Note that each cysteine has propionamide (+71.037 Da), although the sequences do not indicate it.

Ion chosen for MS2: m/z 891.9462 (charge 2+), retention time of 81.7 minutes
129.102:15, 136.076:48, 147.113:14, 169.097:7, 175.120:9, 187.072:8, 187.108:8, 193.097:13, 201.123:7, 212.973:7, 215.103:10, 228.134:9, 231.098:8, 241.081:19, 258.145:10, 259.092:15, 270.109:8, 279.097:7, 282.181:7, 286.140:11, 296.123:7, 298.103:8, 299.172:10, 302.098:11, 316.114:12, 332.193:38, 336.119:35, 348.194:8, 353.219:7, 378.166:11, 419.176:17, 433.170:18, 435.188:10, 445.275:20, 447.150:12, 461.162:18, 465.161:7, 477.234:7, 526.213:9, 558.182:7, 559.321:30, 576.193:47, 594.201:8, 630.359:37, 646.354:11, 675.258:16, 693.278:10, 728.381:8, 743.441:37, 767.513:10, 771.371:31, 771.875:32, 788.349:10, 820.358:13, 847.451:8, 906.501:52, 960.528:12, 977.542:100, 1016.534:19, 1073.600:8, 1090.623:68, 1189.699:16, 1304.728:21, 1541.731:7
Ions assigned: y(1) (147.113) | y(3) (332.193) | y(4) (445.275) | y(5) (559.321) | y(6) (630.359) | y(7) (743.441) | y(8) (906.501) | y(9) (977.542) | y(10) (1090.623) | y(11) (1189.699) | y(12) (1304.728) | b(2) (259.092) | b(3) (316.114) | b(5) (594.201) | b(6) (693.278) | y(1)-H2O (129.102) | y(2)-NH3 (258.145) | y(9)-NH3 (960.528) | y(10)-NH3 (1073.600) | b(2)-H2O (241.081) | b(3)-H2O (298.103) | b(4)-H2O (461.162) | b(5)-H2O (576.193) | b(6)-H2O (675.258) | b(7)-H2O (788.349) | a(2) (231.098) | int Q[+0.9840]G (187.072) | int DV-CO (187.108) | int DV (215.103) | int NI (228.134) | int YD (279.097) | int LAN (299.172) | int GYD (336.119) | int IAY (348.194) | int YDV (378.166) | int GYDV (435.188) | int Q[+0.9840]GYD (465.161) | immonium Y (136.076)
Best match: EQ[+0.9840]GYDVIAYLANIGQK [near certain, 98%]
PTMs: deamidation on Q2; Backbone bonds with an ion: 13 of 15; Protein: Argininosuccinate synthase (ASS1, P14568); Protein positions: 26-41; Precursor neutral mass: 1781.878 Da

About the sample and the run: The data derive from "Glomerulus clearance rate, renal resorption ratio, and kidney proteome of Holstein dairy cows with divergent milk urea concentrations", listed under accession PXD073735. The sample derives from Bos taurus. The sample: strain: German Holstein; material: kidney cortex and medulla; medium: total mixed ration, 15% crude protein. The digest was prepared with trypsin. The spectra were recorded on Q Exactive HF.